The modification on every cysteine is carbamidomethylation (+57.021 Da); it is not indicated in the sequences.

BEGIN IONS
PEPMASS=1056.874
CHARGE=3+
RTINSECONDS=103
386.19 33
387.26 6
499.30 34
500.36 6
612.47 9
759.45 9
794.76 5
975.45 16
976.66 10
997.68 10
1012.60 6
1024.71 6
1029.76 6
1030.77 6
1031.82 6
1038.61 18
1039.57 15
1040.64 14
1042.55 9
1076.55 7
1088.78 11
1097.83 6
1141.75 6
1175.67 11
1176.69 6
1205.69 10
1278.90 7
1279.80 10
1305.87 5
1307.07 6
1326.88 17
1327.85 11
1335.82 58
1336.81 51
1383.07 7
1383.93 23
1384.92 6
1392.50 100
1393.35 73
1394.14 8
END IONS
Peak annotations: 386.19 (y4) | 499.30 (y5 +L) | 612.47 (y6 +I) | 759.45 (y7 +F) | 975.45 (y9 +SE) | 1175.67 (y11 +SI) | 1097.83 (b21++) | 1205.69 (b23++ +SE) | 1335.82 (b25++ +FI) | 1392.50 (b26++ +L) | 1326.88 (b25-H2O++) | 997.68 (y19++ or b19++) | 1088.78 (b21-H2O++ or y10) | 387.26 (y4 isotope) | 500.36 (y5 isotope) | 1176.69 (y11 isotope)
Candidate: LCANVPAQHAIQTALGGYQSISEFILPGGR
Assignment confidence: 90%
Molecular formula: C140H222N40O42S | Monoisotopic mass: 3167.6186 Da | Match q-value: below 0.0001 | Residues the ladder does not order: L1-Q19, S20-I21, S22-E23, P27-R30

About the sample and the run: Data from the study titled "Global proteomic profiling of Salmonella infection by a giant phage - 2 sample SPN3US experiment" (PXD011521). The proteins underwent trypsin digestion. The peptides were measured on LTQ Orbitrap Velos. MS2 resolution: low (0.5 m/z tolerance).